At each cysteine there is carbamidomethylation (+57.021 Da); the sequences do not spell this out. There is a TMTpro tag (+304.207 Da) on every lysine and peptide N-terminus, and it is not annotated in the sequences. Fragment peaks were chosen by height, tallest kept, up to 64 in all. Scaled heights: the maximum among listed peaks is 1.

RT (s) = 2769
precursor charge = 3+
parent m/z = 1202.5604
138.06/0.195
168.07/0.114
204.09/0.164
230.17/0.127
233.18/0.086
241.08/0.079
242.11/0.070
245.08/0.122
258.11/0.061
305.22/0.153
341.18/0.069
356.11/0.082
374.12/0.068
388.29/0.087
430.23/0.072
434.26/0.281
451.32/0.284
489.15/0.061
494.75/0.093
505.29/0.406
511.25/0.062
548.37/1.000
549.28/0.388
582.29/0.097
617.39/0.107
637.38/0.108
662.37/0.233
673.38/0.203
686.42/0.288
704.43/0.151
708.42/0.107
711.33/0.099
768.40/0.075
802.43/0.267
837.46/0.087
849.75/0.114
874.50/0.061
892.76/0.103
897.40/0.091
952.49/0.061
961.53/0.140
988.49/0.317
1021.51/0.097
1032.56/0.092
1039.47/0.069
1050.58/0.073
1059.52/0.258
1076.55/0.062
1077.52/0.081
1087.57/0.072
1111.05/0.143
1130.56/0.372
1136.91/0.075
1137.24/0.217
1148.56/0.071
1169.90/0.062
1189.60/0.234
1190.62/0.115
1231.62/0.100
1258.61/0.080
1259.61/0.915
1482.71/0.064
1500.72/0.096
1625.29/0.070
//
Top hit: EDLPAENGETKTEES[Phospho]PAS[Phospho]DEAGEK, 95%
Molecular formula: C126[13C]21H238N30[15N]6O63P2; Calculated mass: 3604.6528 Da; Precursor mass error: +1.8 ppm; Matched intensity: 37%; Bond coverage: 11 of 23; Organism: Homo sapiens; Measured neutral mass: 3604.659 Da; Order not fixed by the main ion series: P4-G8, T10-E14, S15-S18, G22-E23
Peak identities: 258.11 [internal-EAG] | 305.22 [whole tag] | 434.26 [b1] | 451.32 [y1] | 549.28 [b2] | 637.38 [y3] | 662.37 [b3] | 708.42 [y4] | 837.46 [y5] | 952.49 [y6] | 1021.51 [y7-H3PO4] | 1076.55 [b14++] | 1111.05 [b15-H3PO4++] | 1130.56 [b8] | 1169.90 [precursor-H3PO4+++] | 1189.60 [y9-H3PO4] | 1231.62 [a9] | 1259.61 [b9]

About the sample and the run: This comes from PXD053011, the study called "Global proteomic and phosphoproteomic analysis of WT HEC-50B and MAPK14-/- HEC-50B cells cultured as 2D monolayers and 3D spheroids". The material is from Homo sapiens. Enzymatic digestion was performed using trypsin. Acquisition: HCD on Orbitrap Exploris 480.